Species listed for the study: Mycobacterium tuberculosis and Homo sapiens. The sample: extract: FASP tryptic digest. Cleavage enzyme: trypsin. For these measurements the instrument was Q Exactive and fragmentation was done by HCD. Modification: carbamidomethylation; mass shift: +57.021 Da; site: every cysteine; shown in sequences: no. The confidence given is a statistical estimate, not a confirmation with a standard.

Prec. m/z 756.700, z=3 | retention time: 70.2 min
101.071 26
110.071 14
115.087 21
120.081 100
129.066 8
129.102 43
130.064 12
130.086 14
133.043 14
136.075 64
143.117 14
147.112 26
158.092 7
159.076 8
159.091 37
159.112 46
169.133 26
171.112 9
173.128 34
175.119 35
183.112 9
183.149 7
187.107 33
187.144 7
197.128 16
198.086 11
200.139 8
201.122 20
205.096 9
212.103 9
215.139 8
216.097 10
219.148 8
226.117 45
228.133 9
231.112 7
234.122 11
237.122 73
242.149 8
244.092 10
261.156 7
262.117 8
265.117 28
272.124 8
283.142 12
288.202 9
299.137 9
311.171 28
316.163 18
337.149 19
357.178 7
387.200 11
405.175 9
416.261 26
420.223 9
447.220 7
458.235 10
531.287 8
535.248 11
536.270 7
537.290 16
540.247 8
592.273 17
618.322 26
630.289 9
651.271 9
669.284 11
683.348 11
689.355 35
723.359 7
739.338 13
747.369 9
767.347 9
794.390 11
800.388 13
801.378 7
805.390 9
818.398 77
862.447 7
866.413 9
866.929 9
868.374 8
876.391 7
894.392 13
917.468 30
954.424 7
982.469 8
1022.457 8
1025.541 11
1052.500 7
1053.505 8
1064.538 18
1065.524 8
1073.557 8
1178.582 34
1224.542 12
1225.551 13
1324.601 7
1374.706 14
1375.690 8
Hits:
  TYFGAEPQPVNFVEASDQIR [99%]
PTMs: none
Formula: C102H150N26O33
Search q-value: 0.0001
Protein's organism: Homo sapiens
Neutral mass: 2267.078 Da
Peak identities:
| m/z | ion |
|---|---|
| 101.071 | imm Q |
| 120.081 | imm F |
| 136.075 | imm Y |
| 158.092 | y1-NH3 |
| 175.119 | y1 |
| 237.122 | a2 |
| 265.117 | b2 |
| 288.202 | y2 |
| 311.171 | internal PVN |
| 357.178 | internal DQI |
| 405.175 | internal FGAE |
| 416.261 | y3 |
| 447.220 | internal FVEA |
| 531.287 | y4 |
| 540.247 | b5 |
| 618.322 | y5 |
| 651.271 | b6-H2O |
| 669.284 | b6 |
| 683.348 | internal PQPVNF |
| 689.355 | y6 |
| 800.388 | y7-H2O |
| 801.378 | y7-NH3 |
| 818.398 | y7 |
| 876.391 | b8-H2O |
| 894.392 | b8 |
| 917.468 | y8 |
| 1064.538 | y9 |
| 1178.582 | y10 |
| 1374.706 | y12 |